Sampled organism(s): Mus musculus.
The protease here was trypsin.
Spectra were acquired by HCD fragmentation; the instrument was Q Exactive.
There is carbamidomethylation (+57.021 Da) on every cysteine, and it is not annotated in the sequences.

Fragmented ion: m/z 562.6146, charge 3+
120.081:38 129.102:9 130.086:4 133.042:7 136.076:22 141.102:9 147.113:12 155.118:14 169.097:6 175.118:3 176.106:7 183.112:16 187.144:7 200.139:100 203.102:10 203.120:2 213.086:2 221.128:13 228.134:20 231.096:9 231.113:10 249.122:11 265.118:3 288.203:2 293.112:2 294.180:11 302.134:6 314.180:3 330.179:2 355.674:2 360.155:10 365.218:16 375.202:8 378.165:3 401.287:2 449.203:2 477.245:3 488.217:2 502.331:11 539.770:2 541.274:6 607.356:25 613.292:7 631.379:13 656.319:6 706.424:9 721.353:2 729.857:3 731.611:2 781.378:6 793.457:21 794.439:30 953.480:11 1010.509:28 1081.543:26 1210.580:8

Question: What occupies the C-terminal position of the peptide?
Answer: The residue is lysine (K).

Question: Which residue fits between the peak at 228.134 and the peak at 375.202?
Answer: For a gap of 147.068, the match is phenylalanine (F), with residue mass 147.068.

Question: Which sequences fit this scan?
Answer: NLFTEAGCSVK[GG]AFK
Est. probability: 0.99

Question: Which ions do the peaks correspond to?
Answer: 147.11: y1; 294.18: y2; 365.22: y3; 183.11: y3²⁺; 607.36: y4; 706.42: y5; 793.46: y6; 953.48: y7; 477.25: y7²⁺; 1010.51: y8; 1081.54: y9; 541.27: y9²⁺; 1210.58: y10; 656.32: y11²⁺; 729.86: y12²⁺; 228.13: b2; 375.20: b3; 129.10: y1-H2O; 130.09: y1-NH3; 200.14: a2; 203.10: int. TE-CO; 213.09: int. TE-H2O; 221.13: int. FT-CO; 231.10: int. TE; 231.11: int. FT-H2O; 249.12: int. FT; 302.13: int. TEA; 314.18: int. K[GG]A; 360.16: int. FTE-H2O; 378.17: int. FTE; 449.20: int. FTEA; 120.08: immonium F; 133.04: immonium C(cam)

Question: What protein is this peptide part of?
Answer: Polypyrimidine tract-binding protein 3 (Ptbp3, Q8BHD7), residues 464 to 477.

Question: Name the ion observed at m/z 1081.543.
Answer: It is y9 at m/z 1081.543: the last 9 residues (AGCSVKAFK), charge 1+.